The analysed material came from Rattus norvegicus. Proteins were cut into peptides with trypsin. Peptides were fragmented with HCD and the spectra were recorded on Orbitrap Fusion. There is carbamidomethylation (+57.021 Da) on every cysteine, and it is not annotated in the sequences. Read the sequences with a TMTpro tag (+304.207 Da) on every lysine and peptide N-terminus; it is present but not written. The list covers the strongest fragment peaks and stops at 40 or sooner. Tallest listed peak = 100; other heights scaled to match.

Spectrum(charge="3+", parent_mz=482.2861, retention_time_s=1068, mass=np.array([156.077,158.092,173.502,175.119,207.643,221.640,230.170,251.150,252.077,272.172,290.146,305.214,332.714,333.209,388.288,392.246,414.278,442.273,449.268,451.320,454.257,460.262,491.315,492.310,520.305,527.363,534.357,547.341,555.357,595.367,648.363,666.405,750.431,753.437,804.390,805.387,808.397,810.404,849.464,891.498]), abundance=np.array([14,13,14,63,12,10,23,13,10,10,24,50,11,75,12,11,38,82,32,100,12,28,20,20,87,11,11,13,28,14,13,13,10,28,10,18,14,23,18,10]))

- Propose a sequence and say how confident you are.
  HLHSAGIIHR
Match confidence: 0.99
Competing matches: none close

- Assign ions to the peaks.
  175.12 y1 +R | 595.37 y5 | 666.41 y6 +A | 753.44 y7 +S | 442.27 b1 +H | 221.64 b1(2+) | 555.36 b2 +L | 454.26 b6(2+) | 158.09 y1-NH3 | 414.28 a1 | 527.36 a2 | 305.21 tag ion

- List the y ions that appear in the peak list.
  y1, y5, y6 and y7.

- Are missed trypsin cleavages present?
  Zero missed sites.

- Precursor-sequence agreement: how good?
  theoretical_mz=482.2867; error=-1.3 ppm.

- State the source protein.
  Mitogen-activated protein kinase 8 (Mapk8, P49185), residues 141 to 150; it is shared, with other genes numbering 3.